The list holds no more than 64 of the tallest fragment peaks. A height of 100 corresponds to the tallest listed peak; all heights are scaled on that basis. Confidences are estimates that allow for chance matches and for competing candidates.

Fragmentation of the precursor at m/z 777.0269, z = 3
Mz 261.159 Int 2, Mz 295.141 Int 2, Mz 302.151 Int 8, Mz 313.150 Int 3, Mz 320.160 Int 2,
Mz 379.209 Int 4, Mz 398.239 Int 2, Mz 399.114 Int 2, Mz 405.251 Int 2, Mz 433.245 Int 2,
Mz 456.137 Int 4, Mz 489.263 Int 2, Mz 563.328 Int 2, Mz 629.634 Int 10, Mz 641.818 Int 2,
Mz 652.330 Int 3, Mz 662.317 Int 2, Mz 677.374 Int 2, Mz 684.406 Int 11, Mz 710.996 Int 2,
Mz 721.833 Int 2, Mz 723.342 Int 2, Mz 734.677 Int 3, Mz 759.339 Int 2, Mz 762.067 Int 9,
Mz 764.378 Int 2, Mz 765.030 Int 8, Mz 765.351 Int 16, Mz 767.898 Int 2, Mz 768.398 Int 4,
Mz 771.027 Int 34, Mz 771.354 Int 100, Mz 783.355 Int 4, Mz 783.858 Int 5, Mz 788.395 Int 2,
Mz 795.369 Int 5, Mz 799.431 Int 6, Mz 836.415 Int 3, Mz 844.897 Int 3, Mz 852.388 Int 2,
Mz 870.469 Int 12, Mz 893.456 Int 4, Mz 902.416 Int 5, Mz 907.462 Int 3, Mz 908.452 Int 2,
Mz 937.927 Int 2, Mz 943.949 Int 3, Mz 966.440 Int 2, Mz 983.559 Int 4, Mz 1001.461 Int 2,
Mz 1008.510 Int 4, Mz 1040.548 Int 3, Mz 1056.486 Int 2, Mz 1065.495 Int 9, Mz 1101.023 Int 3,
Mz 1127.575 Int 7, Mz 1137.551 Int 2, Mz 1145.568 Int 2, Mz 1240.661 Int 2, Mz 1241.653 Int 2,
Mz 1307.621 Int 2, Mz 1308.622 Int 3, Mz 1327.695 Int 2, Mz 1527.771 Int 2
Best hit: QAGADAIHPGYGFLSENAAFVR, carrying a calcium ion in place of two protons (+37.947 Da) at an undetermined site
Chance of being right: 40%
Other contenders: none
Annotation:
  261.159 internal FL
  563.328 y5
  677.374 y6
  764.378 y14++
  771.027 parent-H2O+++
  771.354 parent-NH3+++
  788.395 y7-H2O
  893.456 y8
  1001.461 y18++
  1056.486 y20-H2O++
  1065.495 y20++
  1101.023 y21++
  1527.771 y14

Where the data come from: The specimen is from Myxococcus xanthus DK 1622. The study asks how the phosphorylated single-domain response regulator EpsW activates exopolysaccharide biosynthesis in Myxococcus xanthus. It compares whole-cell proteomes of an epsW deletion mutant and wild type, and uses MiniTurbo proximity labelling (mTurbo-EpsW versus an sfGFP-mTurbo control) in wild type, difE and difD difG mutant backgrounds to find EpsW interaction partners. Sample details: strain: DK1622 background; material: cells. Enzyme: trypsin. Acquisition: HCD on Orbitrap Exploris 480.